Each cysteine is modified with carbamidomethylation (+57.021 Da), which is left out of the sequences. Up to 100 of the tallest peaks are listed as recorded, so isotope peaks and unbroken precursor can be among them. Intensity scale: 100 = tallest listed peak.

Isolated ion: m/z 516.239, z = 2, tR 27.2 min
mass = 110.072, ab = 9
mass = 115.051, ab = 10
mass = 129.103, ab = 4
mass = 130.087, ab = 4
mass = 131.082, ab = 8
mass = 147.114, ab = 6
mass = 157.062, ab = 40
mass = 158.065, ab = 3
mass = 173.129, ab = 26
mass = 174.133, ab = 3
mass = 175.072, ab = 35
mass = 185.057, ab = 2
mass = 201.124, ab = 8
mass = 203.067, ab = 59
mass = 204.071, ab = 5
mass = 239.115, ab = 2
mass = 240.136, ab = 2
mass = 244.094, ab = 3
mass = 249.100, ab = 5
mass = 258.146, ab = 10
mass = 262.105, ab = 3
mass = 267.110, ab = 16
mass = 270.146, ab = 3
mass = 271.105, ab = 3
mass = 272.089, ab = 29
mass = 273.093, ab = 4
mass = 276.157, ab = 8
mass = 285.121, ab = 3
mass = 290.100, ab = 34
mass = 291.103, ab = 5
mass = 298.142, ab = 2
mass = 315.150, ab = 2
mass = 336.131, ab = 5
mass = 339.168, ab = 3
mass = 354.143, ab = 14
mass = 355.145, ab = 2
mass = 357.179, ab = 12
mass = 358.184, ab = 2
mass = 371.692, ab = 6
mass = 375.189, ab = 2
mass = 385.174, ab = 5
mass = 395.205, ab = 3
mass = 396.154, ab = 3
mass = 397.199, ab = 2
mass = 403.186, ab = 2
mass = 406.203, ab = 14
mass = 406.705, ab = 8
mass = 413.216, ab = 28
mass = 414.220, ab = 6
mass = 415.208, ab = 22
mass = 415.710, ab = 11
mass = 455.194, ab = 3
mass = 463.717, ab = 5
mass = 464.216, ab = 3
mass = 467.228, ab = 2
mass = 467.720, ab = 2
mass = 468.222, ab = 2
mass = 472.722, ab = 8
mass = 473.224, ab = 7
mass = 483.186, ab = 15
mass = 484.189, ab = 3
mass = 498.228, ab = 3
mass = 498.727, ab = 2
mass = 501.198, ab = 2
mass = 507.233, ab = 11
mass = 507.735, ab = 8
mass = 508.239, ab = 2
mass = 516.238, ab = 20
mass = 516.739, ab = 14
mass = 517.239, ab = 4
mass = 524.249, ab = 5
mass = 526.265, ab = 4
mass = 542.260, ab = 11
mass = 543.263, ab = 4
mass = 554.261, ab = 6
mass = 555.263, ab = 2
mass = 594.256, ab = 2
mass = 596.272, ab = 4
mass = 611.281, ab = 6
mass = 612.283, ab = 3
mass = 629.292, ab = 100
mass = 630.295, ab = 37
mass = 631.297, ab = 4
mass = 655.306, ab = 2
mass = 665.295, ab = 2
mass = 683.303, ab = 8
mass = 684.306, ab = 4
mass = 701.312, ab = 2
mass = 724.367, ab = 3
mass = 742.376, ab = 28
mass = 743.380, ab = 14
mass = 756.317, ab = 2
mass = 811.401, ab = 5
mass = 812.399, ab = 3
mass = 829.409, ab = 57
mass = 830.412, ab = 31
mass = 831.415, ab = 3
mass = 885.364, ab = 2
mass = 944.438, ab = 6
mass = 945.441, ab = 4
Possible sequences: {"SDSLSEHEK": "99%"}
Modifications: none
Elemental formula: C41H66N12O19
Monoisotopic mass: 1030.4567 Da
Bond coverage: 8 of 8
Protein: Zinc finger RNA-binding protein (ZFR, Q96KR1)
Protein positions: 759-767
Taxon: Homo sapiens
Measured neutral mass: 1030.463 Da
Labelled peaks: 629.292 y5; 203.067 b2; 829.409 y7; 630.295 y5 iso1; 175.072 a2; 290.100 b3; 830.412 y7 iso1; 272.089 b3-H2O; 413.216 y3; 742.376 y6; 173.129 int SL-CO; 415.208 y7++; 516.238 precursor++; 267.110 int EH; 483.186 int SEHE; 406.203 y7-H2O++; 516.739 precursor++ iso1; 354.143 int SEH; 743.380 y6 iso1; 415.710 y7++ iso1; 507.233 precursor-H2O++; 542.260 y4; 258.146 y2-H2O; 110.072 imm(H); 507.735 precursor-H2O++ iso1; 276.157 y2; 472.722 y8++; 201.124 int SL; 406.705 y7-H2O++ iso1; 473.224 y8++ iso1; 944.438 y8; 611.281 y5-H2O; 414.220 y3 iso1; 147.114 y1; 371.692 y6++; 385.174 b4-H2O; 811.401 y7-H2O; 336.131 int SEH-H2O; 524.249 y4-H2O; 249.100 int EH-H2O; 463.717 y8-H2O++; 291.103 b3 iso1; 204.071 b2 iso1; 945.441 y8 iso1; 129.103 y1-H2O; 130.087 y1-NH3; 517.239 precursor++ iso2; 543.263 y4 iso1; 273.093 b3-H2O iso1; 631.297 y5 iso2; 831.415 y7 iso2; 262.105 a3; 612.283 y5-H2O iso1; 396.154 int EHE; 484.189 int SEHE iso1; 464.216 y8-H2O++ iso1; 812.399 y7-H2O iso1; 724.367 y6-H2O; 174.133 int SL-CO iso1; 395.205 y3-H2O; 467.228 int LSEH; 355.145 int SEH iso1; 315.150 y5++; 185.057 b2-H2O; 375.189 a4; 239.115 int EH-CO; 403.186 b4; 756.317 b7; 885.364 b8; 508.239 precursor-H2O++ iso2

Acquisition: The material is from Homo sapiens. Fragmentation | HCD.